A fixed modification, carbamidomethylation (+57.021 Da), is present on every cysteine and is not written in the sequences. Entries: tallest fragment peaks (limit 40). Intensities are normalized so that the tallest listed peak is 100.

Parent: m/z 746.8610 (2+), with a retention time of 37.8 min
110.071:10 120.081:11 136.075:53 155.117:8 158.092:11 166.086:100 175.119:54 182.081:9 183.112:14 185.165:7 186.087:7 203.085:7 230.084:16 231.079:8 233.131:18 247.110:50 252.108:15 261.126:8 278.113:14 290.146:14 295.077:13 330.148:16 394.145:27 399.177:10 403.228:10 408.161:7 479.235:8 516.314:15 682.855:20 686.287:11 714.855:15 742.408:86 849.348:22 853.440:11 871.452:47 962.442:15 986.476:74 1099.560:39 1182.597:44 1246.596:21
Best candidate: VM(+15.99)M(+15.99)IDEPELLDR
How sure: strong
Other candidates: none
Molecular formula: C62H105N15O23S2
Assignments: y1-NH3 = 158.092, y1 = 175.119, b2-CH4SO = 183.112, int. M(+15.99)I-CO = 233.131, b2 = 247.110, int. M(+15.99)I = 261.126, y2 = 290.146, int. M(+15.99)M(+15.99) = 295.077, b3-CH4SO = 330.148, b3 = 394.145, y3 = 403.228, int. M(+15.99)M(+15.99)I = 408.161, y4 = 516.314, parent-CH4SO(2+) = 714.855, y6 = 742.408, y7-H2O = 853.440, y7 = 871.452, y8 = 986.476, y9 = 1099.560, y10-CH4SO = 1182.597, y10 = 1246.596

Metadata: Proteins were digested with trypsin. Tandem mass spectra were obtained on Q Exactive by means of HCD fragmentation.